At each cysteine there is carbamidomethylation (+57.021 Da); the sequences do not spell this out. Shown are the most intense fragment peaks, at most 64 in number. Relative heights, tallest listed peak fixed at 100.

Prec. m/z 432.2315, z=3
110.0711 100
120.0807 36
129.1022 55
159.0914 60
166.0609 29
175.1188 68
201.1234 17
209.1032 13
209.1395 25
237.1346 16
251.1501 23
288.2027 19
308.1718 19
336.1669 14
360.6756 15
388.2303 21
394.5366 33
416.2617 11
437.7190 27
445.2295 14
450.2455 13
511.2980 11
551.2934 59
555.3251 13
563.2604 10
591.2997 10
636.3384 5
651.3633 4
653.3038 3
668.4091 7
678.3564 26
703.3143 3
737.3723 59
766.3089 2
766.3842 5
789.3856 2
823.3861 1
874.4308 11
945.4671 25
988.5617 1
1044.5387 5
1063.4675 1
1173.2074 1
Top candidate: IHVAHWYNVR (prob. 99%)
Mods: none
Theoretical neutral mass: 1293.6731 Da
Backbone bonds with an ion: 8 of 9
From protein: DNA polymerase epsilon catalytic subunit A (POLE, Q07864)
Measured neutral mass: 1293.673 Da
Labelled peaks:
110.0711 100 immonium H
120.0807 36 none
129.1022 55 none
159.0914 60 immonium W
166.0609 29 none
175.1188 68 y1
201.1234 17 none
209.1032 13 int(AH)
209.1395 25 int(HV-CO)
237.1346 16 int(HV)
251.1501 23 b2
288.2027 19 none
308.1718 19 int(HVA)
336.1669 14 none
360.6756 15 y5-NH3++
388.2303 21 y3
394.5366 33 y9+++
416.2617 11 none
437.7190 27 y6++
445.2295 14 b7-H2O++
450.2455 13 none
511.2980 11 none
551.2934 59 y4
555.3251 13 none
563.2604 10 int(WYNV)
591.2997 10 y9++
636.3384 5 none
651.3633 4 none
653.3038 3 none
668.4091 7 none
678.3564 26 none
703.3143 3 none
737.3723 59 y5
766.3089 2 none
766.3842 5 none
789.3856 2 none
823.3861 1 none
874.4308 11 y6
945.4671 25 y7
988.5617 1 none
1044.5387 5 y8
1063.4675 1 none
1173.2074 1 none

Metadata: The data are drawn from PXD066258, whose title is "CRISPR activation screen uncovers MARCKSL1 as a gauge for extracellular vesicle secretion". The sample under study is from Homo sapiens. Digestion protease: trypsin. MS/MS fragmentation: HCD.